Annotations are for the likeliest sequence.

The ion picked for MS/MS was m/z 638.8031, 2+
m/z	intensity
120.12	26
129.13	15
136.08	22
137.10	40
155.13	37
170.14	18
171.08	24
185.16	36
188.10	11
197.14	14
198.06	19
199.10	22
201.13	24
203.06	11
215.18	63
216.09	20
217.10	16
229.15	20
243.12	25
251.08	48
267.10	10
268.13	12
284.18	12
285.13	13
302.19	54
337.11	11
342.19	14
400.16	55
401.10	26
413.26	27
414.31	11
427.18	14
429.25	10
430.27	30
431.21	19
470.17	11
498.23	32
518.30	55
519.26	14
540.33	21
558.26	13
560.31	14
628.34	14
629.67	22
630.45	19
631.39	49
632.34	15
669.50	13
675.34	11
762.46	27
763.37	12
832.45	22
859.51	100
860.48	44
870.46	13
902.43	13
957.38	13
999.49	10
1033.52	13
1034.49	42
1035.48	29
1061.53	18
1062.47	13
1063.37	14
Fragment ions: 120.12 is imm(F) | 137.10 is y1-H2O | 155.13 is y1 | 188.10 is a2 | 198.06 is b2-H2O | 199.10 is b2-NH3 | 216.09 is b2 | 284.18 is y2-H2O | 285.13 is b3-H2O | 302.19 is y2 | 400.16 is b4-H2O | 413.26 is y3-H2O | 430.27 is y7++ | 498.23 is b5-NH3 | 518.30 is y4 | 519.26 is y4 13C | 628.34 is b6-H2O | 631.39 is y5 | 632.34 is y5 13C | 762.46 is y6 | 763.37 is y6 13C | 859.51 is y7 | 860.48 is y7 13C | 957.38 is b9-H2O | 1061.53 is y9 | 1062.47 is y9 13C
First choice: QSSDPMLSEFK(+8.01) (near certain, 99%)
Modified residues: a heavy SILAC label on K11; Calculated monoisotopic mass: 1275.5897 Da; Matched intensity: 51%; Neutral mass: 1275.592 Da; Residues whose order the peaks leave open: Q1-S2, S3-D4, S8-E9

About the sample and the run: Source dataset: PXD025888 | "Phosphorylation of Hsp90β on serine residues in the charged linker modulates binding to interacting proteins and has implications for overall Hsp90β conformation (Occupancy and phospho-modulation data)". Biological source: Homo sapiens. Spectrometer: Orbitrap Fusion. Fragment tolerance: 0.5 m/z.